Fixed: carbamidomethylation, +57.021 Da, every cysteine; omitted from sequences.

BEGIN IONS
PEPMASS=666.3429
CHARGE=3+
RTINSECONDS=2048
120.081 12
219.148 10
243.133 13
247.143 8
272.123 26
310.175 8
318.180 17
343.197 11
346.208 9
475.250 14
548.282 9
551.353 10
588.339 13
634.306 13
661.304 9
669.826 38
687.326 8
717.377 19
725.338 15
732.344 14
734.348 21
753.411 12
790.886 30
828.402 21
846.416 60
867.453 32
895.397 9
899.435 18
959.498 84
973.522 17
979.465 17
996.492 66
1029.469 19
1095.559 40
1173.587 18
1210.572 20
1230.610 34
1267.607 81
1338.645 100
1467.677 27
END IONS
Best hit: VAFVLEAGDVENSDKLYK
Conf.: 99%
Mods: none | Molecular formula: C90H141N21O30 | Explained intensity: 63% | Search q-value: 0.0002 | Observed mass: 1996.007 Da | Order not fixed by the main ion series: V1-F3, S13-D14, K15-L16, Y17-K18
Ion assignments:
y2 310.175
y4 551.353
y6 753.411
y7 867.453
y8 996.492
y9 1095.559
y9(2+) 548.282
y10 1210.572
y11 1267.607
y11(2+) 634.306
y12 1338.645
y12(2+) 669.826
y13 1467.677
y13(2+) 734.348
y14(2+) 790.886
b3 318.180
y8-NH3 979.465
y12-NH3(2+) 661.304
y13-H2O(2+) 725.338
int(FV-CO) 219.148
int(LE) 243.133
int(FV) 247.143
int(GDV) 272.123
immonium F 120.081

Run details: This sample is of Polytomella sp. SAG 198.80 origin. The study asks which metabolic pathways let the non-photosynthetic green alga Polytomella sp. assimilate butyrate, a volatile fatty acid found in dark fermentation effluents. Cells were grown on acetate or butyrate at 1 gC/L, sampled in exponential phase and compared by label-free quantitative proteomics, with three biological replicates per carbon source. Conditions of this sample: strain: SAG 198.80; material: cells; medium: HBP medium with butyrate (1 gC/L); time: exponential growth phase. The protein sample was treated with trypsin for digestion. Acquired on Q Exactive HF.